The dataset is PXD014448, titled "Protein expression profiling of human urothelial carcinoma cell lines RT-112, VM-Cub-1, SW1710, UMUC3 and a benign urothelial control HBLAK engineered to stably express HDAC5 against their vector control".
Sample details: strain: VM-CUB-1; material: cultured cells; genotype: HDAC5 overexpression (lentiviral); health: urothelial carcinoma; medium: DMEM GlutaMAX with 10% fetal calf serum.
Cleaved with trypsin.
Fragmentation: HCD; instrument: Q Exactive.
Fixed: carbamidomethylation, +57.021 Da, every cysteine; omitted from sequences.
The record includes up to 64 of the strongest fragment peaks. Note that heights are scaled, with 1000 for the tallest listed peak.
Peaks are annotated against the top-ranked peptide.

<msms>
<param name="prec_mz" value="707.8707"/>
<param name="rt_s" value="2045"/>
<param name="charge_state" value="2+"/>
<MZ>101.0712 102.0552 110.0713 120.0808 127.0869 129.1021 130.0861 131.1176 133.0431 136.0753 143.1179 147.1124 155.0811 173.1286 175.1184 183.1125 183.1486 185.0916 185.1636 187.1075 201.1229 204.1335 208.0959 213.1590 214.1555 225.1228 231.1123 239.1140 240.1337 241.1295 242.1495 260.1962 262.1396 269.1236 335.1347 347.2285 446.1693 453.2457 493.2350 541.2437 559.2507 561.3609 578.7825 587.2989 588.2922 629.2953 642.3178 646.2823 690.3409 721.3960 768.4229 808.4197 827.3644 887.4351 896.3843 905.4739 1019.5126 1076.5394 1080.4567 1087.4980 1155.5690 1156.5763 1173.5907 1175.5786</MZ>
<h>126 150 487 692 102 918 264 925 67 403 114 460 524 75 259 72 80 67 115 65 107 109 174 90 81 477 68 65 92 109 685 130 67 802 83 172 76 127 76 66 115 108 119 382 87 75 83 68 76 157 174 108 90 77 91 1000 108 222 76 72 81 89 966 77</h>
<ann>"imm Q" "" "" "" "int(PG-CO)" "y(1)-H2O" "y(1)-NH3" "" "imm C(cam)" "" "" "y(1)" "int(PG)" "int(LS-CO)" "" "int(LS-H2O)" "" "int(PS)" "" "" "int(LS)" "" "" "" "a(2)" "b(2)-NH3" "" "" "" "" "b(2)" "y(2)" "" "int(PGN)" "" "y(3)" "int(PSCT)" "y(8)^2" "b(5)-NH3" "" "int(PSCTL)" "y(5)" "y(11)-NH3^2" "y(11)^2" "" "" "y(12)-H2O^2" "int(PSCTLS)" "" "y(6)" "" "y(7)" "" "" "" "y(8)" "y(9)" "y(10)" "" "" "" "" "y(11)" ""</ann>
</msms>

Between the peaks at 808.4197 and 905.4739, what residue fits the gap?
Here the gap is 97.0542, a match for proline (P) with its residue mass of 97.0528.

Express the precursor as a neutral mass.
Result 1413.727 Da; calc: (m/z − 1.00728) × 2.

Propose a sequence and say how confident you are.
IQPGNPSCTLSLK (99%)

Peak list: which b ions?
b2.

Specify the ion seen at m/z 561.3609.
m/z 561.3609 is y(5): the last 5 residues (TLSLK), charge 1+.

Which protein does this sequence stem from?
Isoform C of AP-1 complex subunit beta-1 (AP1B1, Q10567-3), residues 907 to 919 (shared; other genes: 1).

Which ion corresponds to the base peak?
Assignment for m/z 905.4739: y(8), i.e. the last 8 residues (PSCTLSLK), charge 1+.